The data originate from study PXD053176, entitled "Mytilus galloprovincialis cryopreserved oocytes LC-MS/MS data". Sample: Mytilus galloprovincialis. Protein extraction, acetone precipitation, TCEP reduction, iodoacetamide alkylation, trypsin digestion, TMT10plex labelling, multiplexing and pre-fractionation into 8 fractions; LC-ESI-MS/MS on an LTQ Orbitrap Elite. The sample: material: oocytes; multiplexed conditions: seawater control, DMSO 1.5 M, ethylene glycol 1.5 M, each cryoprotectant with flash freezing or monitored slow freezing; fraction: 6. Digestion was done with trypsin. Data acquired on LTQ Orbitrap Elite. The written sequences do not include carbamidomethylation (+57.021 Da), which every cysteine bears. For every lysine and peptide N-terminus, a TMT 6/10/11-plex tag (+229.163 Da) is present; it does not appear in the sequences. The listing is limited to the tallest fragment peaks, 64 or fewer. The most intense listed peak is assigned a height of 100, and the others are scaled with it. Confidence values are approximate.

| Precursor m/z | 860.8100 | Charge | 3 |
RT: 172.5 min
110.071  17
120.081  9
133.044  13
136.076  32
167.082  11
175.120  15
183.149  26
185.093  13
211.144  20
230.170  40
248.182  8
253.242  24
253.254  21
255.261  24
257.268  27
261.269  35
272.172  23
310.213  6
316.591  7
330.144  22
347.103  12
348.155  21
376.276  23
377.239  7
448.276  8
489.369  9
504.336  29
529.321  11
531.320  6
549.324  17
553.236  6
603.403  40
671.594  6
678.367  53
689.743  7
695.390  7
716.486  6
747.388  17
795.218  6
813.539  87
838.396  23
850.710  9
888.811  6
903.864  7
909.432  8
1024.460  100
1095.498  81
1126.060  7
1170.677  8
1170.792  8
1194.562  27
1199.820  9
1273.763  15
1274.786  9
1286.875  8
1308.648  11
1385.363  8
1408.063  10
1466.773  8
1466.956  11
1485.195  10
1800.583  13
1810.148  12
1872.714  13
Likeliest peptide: FATECADAVIPSYIPIVQK
Reliability: 0.99
Modified residues: only the fixed ones
Molecular formula: C113[13C]8H192N24[15N]2O33S
Calculated monoisotopic mass: 2579.4075 Da
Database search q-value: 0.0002
From protein: coproporphyrinogen oxidase (MGAL_10B032093, A0A8B6FU44)
Protein positions: 284-302
Organism: Mytilus galloprovincialis
Residues the ladder does not order: P11-I14
Peak identities: 1024.460: b7, 813.539: y5, 1095.498: b8, 678.367: b4, 603.403: y3, 230.170: whole tag, 136.076: imm(Y), 504.336: y2, 1194.562: b9, 183.149: internal IP-CO, 376.276: y1, 838.396: b5, 330.144: internal PSY-H2O, 348.155: internal PSY, 211.144: internal IP, 549.324: b3, 1273.763: y9, 185.093: internal PS, 133.044: imm(C(cam)), 347.103: internal CAD, 167.082: internal PS-H2O, 120.081: imm(F), 909.432: b6, 448.276: b2, 377.239: b1, 716.486: y4, 310.213: internal VIP